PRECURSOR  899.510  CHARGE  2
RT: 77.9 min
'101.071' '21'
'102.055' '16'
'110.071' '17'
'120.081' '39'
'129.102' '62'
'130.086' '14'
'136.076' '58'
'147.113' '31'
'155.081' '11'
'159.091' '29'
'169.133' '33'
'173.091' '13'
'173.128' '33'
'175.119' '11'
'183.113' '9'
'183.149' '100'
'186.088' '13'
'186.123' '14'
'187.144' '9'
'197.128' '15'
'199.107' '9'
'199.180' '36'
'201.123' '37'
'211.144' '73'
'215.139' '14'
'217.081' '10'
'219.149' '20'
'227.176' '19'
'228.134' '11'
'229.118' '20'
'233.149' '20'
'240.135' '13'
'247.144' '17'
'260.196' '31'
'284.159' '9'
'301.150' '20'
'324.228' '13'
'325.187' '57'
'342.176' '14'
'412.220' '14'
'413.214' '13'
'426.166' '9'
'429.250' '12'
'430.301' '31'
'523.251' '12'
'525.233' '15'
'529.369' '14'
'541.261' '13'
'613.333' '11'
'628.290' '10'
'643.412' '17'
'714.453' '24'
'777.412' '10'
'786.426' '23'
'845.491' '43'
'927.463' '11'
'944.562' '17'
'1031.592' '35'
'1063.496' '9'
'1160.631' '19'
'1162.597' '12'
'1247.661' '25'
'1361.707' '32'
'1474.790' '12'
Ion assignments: 102.055 [imm E], 129.102 [y1-H2O+], 130.086 [y1-NH3+], 147.113 [y1+], 199.180 [a2+], 227.176 [b2+], 260.196 [y2+], 324.228 [b3+], 325.187 [internal-PLN], 342.176 [internal-ANVG], 412.220 [internal-PLNS], 430.301 [y4+], 529.369 [y5+], 541.261 [internal-PLNSE], 628.290 [internal-PLNSES], 643.412 [y6+], 714.453 [y7+], 786.426 [y15++], 845.491 [y8+], 944.562 [y9+], 1031.592 [y10+], 1160.631 [y11+], 1247.661 [y12+], 1361.707 [y13+], 1474.790 [y14+]
Sequence: LLPLNSESVMANVGILK (high, 99%)
Modified residues: none | Molecular formula: C80H140N20O24S | Monoisotopic mass: 1797.0070 Da | Matched intensity: 43% | Bonds covered: 14 of 16 | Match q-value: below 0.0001 | Precursor neutral mass: 1797.005 Da | Order not fixed by the main ion series: G14-I15

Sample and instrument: Sample origin: Drosophila melanogaster. Digestion protease: trypsin. Spectra were recorded on Q Exactive using HCD fragmentation.